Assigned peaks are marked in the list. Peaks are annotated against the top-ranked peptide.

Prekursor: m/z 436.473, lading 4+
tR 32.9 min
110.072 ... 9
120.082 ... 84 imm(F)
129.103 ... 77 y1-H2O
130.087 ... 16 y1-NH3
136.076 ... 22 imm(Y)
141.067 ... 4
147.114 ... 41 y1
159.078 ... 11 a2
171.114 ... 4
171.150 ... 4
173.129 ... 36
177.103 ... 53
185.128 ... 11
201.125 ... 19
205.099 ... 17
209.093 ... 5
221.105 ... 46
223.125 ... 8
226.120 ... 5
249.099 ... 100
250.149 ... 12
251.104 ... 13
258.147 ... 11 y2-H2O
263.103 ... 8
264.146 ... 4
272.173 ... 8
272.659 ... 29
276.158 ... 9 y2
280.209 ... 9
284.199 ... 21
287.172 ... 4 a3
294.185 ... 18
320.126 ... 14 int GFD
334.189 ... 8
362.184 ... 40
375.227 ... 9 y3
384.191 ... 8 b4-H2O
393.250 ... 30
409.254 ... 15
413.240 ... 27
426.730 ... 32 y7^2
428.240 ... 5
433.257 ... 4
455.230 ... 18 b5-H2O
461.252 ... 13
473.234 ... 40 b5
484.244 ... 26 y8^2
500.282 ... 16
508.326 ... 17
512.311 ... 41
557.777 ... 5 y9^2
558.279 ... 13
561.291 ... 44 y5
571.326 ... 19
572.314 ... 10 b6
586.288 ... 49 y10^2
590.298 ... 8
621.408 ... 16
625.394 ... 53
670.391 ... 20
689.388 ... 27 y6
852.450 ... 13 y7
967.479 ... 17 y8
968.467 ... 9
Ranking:
  ADKSAVGFDYKGEVEK, probability 99%
Modifications: none | Theoretical neutral mass: 1741.8523 Da | Explained intensity: 42% | Bonds covered: 10 of 15 | Source protein: Hematopoietic lineage cell-specific protein (HCLS1, P14317) | Residues: 131-146 | Stretches of unproven order: A1-A5, G12-E13

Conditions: This one is from Homo sapiens. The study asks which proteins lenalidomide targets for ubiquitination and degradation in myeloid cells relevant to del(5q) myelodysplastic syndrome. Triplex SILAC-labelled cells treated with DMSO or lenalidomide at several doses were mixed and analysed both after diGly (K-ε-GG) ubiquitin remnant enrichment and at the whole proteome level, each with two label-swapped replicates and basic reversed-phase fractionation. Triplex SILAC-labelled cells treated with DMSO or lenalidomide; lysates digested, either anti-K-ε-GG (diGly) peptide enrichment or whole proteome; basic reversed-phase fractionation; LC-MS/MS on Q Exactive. Recorded for this sample: extract: whole proteome; method: triplex SILAC (light/medium/heavy), basic reversed-phase fractionation, Q Exactive; silac mix: light DMSO, medium lenalidomide 1 uM, heavy lenalidomide 10 uM; fraction: 15. Proteins were cut into peptides with trypsin. Fragmentation by HCD.